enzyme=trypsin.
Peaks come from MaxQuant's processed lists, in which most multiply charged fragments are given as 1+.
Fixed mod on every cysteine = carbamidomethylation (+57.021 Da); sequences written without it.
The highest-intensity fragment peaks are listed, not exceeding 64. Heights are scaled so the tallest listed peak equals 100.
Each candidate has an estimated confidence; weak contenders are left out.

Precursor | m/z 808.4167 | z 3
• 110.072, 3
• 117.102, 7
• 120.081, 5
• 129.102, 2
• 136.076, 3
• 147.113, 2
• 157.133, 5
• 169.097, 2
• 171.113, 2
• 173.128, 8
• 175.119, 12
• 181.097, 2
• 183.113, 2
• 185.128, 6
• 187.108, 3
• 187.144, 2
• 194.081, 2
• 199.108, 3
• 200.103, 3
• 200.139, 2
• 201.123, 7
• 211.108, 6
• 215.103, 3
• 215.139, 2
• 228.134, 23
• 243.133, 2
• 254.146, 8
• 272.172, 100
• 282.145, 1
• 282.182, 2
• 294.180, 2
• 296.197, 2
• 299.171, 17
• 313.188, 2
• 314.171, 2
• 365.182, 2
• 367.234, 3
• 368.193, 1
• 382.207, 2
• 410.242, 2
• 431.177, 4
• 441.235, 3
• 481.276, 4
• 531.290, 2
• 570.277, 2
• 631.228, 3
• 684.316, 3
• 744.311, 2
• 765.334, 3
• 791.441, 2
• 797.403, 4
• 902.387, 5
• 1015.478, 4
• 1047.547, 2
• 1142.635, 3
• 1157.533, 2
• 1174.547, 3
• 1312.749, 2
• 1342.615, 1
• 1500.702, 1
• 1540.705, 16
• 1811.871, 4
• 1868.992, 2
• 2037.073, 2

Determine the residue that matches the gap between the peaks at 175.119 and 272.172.
The difference is 97.053, which corresponds to proline (P), residue mass 97.053.

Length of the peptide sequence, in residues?
21 residues long.

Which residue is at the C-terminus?
Residue: arginine (R).

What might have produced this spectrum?
  VQALSIPTLEENIIHCAFDPR [near certain]

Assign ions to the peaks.
y2 at 272.17, b2 at 228.13, b3 at 299.17, y1 at 175.12, int LS-CO at 173.13, int LS at 201.12, int AL at 185.13, b2-NH3 at 211.11, int AL-CO at 157.13, imm F at 120.08, y7 at 902.39, y8 at 1015.48, b5-H2O at 481.28, y15 at 1811.87, y6 at 765.33, int PTLE at 441.24, int PT at 199.11, int QA at 200.10, imm H at 110.07, int PTLEEN at 684.32, int TL-CO at 187.14, int QAL at 313.19, a2 at 200.14, int PT-H2O at 181.10, int PT-CO at 171.11, int LS-H2O at 183.11, int TL at 215.14, int LE at 243.13, int PTLEE at 570.28, b3-NH3 at 282.15, y12 at 1500.70

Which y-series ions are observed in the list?
y1, y2, y6, y7, y8, y12 and y15.

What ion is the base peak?
The identity of the m/z 272.172 peak is y2: the last 2 residues (PR), charge 1+.

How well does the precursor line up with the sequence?
Theoretical m/z = 808.4178, thus error = -1.3 ppm.

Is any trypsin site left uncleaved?
There are none.